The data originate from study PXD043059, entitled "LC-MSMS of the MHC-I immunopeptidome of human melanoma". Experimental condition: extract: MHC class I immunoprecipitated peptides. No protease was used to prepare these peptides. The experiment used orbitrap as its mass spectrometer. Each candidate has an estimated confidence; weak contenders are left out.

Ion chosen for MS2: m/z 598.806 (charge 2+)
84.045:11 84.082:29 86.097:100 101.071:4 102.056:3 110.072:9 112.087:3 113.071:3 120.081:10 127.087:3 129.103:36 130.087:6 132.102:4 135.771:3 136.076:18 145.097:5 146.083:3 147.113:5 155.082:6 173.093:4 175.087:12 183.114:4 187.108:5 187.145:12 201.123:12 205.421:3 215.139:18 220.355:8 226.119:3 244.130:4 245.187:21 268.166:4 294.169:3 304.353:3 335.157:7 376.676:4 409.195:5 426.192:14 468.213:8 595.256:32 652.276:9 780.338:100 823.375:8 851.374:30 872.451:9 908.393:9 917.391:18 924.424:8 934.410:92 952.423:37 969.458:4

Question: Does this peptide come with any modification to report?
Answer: Negative.

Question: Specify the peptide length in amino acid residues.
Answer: The peptide has 11 residues.

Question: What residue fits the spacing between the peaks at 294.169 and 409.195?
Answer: The spacing comes out at 115.026. That corresponds to aspartate (D), residue mass 115.027.

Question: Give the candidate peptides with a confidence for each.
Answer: RHDADGQATLL - 99%

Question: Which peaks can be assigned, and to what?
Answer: y1 (132.10); y2 (245.19); b2 (294.17); b3 (409.20); b5 (595.26); b6 (652.28); b7 (780.34); b8 (851.37); b8++ (426.19); b9 (952.42); b9-H2O (934.41); a8 (823.38); a9 (924.42); AT-CO internal (145.10); AT-H2O internal (155.08); AT internal (173.09); TL-CO internal (187.15); TL internal (215.14); imm. Q-NH3 (84.05); imm. L/I (86.10); imm. Q (101.07); imm. H (110.07); imm. R-NH3 (112.09)

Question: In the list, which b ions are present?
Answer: b2, b3, b5, b6, b7, b8 and b9.

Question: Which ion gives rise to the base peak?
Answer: The ion observed at m/z 780.338 is b7. It represents the first 7 residues (RHDADGQ), charge 1+.

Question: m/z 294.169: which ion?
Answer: That peak, m/z 294.169, is b2: the first 2 residues (RH), charge 1+.

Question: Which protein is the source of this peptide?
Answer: 26S proteasome non-ATPase regulatory subunit 3 (PSMD3, O43242), residues 241 to 251.